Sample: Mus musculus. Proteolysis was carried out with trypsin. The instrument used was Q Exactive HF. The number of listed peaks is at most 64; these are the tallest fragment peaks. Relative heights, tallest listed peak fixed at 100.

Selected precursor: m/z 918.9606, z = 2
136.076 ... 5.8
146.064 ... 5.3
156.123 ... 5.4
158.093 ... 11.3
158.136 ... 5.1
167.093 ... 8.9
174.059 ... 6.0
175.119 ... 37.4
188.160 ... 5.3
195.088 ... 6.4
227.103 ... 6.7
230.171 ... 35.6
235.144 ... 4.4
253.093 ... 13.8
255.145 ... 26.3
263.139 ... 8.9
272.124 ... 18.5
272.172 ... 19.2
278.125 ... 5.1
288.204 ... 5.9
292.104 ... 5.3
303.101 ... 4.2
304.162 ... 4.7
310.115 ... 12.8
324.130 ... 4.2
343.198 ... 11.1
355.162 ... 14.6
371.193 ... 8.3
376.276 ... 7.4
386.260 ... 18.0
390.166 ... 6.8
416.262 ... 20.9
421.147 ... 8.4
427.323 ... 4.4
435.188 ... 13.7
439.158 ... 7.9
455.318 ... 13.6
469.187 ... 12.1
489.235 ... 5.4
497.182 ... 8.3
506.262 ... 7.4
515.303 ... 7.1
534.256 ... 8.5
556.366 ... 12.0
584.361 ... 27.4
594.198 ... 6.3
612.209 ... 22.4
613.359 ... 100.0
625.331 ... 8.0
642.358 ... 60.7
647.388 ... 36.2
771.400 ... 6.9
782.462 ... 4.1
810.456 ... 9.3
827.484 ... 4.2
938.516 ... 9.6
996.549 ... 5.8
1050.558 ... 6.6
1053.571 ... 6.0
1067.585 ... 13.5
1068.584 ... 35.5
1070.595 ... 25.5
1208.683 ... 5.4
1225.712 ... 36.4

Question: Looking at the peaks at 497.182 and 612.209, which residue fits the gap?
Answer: The spacing comes out at 115.027. That corresponds to aspartate (D), residue mass 115.027.

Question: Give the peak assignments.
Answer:
a1 146.064
y1-NH3 158.093
b1 174.059
y1 175.119
whole tag 230.171
y2 288.204
b2 303.101
int GHD 310.115
int EGH 324.130
int PEQ 355.162
int EQL 371.193
y3 416.262
int EGHD 439.158
a4 469.187
b4 497.182
int PK(tmt)E 584.361
b5-H2O 594.198
b5 612.209
y8(2+) 613.359
y5-NH3 625.331
y5 642.358
y6 771.400
int PK(tmt)EPE 810.456
int PK(tmt)EPEQ 938.516
y8-NH3 1208.683
y8 1225.712

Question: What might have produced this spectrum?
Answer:
  (ac)-MEGHDPK(tmt)EPEQLR (prob. 0.99)

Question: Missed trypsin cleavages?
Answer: The chain stayed uncut after K7, which makes 1.

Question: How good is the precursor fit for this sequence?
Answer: Referenced to the computed m/z of 918.9592, the error is +1.5 ppm.

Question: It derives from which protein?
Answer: Heterogeneous nuclear ribonucleoprotein A3 (Gm6793, B2RXM2), residues 1 to 13.